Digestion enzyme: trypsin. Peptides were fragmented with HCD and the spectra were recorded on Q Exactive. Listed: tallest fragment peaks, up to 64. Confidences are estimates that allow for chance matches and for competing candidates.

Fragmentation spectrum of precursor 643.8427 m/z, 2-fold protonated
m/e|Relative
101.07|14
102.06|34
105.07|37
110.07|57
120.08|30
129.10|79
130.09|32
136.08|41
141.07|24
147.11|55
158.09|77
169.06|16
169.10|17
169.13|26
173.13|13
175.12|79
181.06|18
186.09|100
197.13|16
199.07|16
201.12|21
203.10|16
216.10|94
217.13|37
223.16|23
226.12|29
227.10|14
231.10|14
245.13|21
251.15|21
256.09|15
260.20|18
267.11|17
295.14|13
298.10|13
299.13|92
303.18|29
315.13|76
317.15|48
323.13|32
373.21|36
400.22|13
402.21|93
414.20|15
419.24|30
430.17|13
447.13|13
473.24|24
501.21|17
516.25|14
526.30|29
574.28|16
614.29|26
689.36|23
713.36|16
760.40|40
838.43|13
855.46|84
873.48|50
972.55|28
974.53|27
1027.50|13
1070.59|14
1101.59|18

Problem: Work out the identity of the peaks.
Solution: 147.11 [y1 +K], 260.20 [y2 +L], 526.30 [y4 +HE], 689.36 [y5 +Y], 760.40 [y6 +A], 873.48 [y7 +L], 972.55 [y8 +V], 1101.59 [y9 +E], 186.09 [b2 +NA], 315.13 [b3 +E], 414.20 [b4 +V], 129.10 [y1-H2O], 130.09 [y1-NH3], 169.06 [b2-NH3], 298.10 [b3-NH3], 158.09 [a2], 430.17 [internal YHE], 501.21 [internal AYHE], 102.06 [imm(E)], 110.07 [imm(H)], 136.08 [imm(Y)]

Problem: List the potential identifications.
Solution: NAEVLAYHELK
Assignment confidence: high, 99%

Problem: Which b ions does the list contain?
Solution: b2, b3 and b4.